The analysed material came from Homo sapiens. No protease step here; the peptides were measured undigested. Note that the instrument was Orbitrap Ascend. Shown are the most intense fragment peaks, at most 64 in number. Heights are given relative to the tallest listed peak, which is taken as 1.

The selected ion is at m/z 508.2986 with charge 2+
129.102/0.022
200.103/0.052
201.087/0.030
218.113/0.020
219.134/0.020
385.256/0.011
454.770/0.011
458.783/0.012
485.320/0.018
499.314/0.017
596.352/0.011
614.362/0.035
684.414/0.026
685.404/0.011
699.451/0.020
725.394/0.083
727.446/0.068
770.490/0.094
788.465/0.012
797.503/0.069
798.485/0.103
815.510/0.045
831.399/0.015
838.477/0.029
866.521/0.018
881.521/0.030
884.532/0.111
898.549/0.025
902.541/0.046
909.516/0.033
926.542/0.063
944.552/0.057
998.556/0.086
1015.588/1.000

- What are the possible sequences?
  RLSKELAQA - very likely, 90% / DKIRTIAQA - long shot, 10%
Different peptides fit this precursor.

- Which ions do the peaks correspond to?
  y(2)-H2O 200.103, y(2)-NH3 201.087, y(2) 218.113, b(8)-H2O^2 454.770, b(4) 485.320, b(5)-H2O 596.352, b(5) 614.362, a(6) 699.451, b(6) 727.446, a(7) 770.490, b(7) 798.485, a(8) 898.549, b(8)-NH3 909.516, b(8) 926.542, precursor 1015.588

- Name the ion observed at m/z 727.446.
  The peak at m/z 727.446 comes from b(6), that is, the first 6 residues (RLSKEL), charge 1+.

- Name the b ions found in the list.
  b4, b5, b6, b7 and b8.

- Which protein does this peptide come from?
  Coiled-coil domain-containing protein 88B (CCDC88B, A6NC98), residues 764 to 772.